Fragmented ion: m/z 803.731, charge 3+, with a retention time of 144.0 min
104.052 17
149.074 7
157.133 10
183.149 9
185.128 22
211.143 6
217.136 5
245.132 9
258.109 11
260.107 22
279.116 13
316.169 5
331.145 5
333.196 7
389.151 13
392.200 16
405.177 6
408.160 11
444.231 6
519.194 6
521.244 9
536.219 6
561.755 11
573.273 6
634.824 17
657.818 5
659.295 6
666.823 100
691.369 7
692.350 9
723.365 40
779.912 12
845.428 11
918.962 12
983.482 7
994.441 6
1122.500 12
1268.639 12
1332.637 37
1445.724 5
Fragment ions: 659.295 (y5) | 994.441 (y8 +TSF) | 1122.500 (y10 +GA) | 561.755 (y10^2) | 1332.637 (y12 +PI) | 666.823 (y12^2) | 1445.724 (y13 +L) | 723.365 (y13^2) | 779.912 (y14^2 +I) | 845.428 (y15^2 +M) | 918.962 (y16^2 +F) | 983.482 (y17^2 +E) | 185.128 (b2 +LA) | 316.169 (b3 +M) | 444.231 (b4 +Q) | 573.273 (b5 +E) | 1268.639 (y12-CH4SO) | 634.824 (y12-CH4SO^2) | 657.818 (y12-H2O^2) | 691.369 (y13-CH4SO^2) | 157.133 (a2) | 183.149 (internal LP-CO) | 211.143 (internal LP) | 217.136 (internal MI-CO) | 245.132 (internal MI) | 258.109 (internal QE) | 260.107 (internal MQ) | 279.116 (internal FM) | 331.145 (internal AMQ) | 389.151 (internal MQE) | 392.200 (internal FMI) | 405.177 (internal QEF) | 408.160 (internal EFM) | 521.244 (internal EFMI) | 536.219 (internal MQEF) | 104.052 (immonium M)
Shortlist:
  LAMQEFMILPIGATSFHEAM(ox)R (high)
Mods: oxidation on M20
Formula: C107H169N27O30S3
Intensity explained: 95%
Cleavages seen: 11 of 20
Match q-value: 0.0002
Taxon: Heligmosomoides polygyrus
Precursor neutral mass: 2408.171 Da
Residues the ladder does not order: L1-A2, P10-I11, G12-A13, T14-F16, H17-R21

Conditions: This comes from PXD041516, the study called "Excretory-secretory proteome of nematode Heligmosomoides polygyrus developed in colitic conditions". The sample originates from Heligmosomoides polygyrus bakeri. The sample: material: excretory-secretory products; time: L4 stage (6 days post infection). Proteolysis: trypsin. The mass spectrometer used for acquisition was LTQ Orbitrap Elite.